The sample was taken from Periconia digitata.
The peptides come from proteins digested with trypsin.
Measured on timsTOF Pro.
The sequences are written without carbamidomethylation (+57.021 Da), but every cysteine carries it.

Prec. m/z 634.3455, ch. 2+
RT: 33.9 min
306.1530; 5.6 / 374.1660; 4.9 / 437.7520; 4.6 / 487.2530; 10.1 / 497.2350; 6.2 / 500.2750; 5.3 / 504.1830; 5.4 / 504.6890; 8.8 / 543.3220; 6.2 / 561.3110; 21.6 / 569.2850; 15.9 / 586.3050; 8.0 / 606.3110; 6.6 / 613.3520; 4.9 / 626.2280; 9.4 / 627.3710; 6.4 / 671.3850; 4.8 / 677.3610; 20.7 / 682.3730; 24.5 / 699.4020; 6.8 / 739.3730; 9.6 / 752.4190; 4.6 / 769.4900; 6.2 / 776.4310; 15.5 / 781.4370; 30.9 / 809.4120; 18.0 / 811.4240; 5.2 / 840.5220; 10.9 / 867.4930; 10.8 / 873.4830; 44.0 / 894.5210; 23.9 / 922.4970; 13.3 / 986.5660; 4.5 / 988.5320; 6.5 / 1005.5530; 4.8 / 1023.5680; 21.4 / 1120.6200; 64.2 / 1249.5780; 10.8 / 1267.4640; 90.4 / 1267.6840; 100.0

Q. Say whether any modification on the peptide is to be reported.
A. Modifications to report: none.

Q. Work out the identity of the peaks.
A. y5 569.29 | y6 682.37 | y7 781.44 | y8 894.52 | y9 1023.57 | y10 1120.62 | b3 374.17 | b4 487.25 | b6 699.40 | y9-H2O 1005.55 | b7-H2O 752.42 | p 1267.68

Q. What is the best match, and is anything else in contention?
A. FPELVLASYTK, probability 99%

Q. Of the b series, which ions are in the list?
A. b3, b4 and b6.